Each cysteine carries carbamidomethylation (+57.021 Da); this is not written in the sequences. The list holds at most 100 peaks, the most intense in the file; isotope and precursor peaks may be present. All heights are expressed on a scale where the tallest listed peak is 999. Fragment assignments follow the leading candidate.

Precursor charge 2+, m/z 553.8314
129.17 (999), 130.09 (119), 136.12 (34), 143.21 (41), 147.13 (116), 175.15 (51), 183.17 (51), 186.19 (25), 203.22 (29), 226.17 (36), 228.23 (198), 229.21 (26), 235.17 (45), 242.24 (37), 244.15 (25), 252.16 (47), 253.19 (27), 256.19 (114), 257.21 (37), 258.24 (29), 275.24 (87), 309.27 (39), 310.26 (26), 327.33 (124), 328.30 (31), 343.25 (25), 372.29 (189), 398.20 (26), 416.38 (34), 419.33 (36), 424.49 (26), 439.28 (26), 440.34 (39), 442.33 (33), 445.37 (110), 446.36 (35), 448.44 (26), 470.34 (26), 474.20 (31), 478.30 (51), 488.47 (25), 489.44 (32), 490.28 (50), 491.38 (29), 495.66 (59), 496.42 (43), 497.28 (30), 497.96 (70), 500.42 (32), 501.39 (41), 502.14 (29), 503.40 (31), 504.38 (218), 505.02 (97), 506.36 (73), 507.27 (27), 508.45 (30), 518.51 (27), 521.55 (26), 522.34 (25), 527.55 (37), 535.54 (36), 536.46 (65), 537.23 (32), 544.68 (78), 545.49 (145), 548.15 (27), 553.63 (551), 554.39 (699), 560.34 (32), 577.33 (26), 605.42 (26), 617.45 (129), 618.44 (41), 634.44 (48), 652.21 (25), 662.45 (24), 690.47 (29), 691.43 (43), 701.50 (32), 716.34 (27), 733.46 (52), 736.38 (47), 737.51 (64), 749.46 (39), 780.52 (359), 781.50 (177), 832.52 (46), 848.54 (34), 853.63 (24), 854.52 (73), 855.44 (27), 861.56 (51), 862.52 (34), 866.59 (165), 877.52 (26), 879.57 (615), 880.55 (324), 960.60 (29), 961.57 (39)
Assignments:
147.13	y1
275.24	y2
445.37	y4
560.34	y5
617.45	y6
780.52	y7
879.57	y8
504.38	y9^2
228.23	b2
327.33	b3
490.28	b4
662.45	b6
832.52	b8
960.60	b9
129.17	y1-H2O
861.56	y8-H2O
701.50	b7-H2O
136.12	imm(Y)
446.36	y4+i
618.44	y6+i
781.50	y7+i
880.55	y8+i
Match: VKVYGDGLKK (confident, 99%)
Formula: C51H87N13O14 | Monoisotopic mass: 1105.6495 Da | Precursor mass error: -1.2 ppm | Protein's organism: Exaiptasia diaphana | Observed mass: 1105.648 Da | Order taken from the database: G7-L8

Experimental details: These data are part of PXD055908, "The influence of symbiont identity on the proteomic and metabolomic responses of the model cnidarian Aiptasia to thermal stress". Sampled organism(s): Exaiptasia diaphana. Sample details: material: host tissue fraction (symbionts removed). The protease used was trypsin. Note that the data were acquired on Orbitrap Fusion Lumos with HCD fragmentation. Fragment m/z values are accurate only to about 0.5.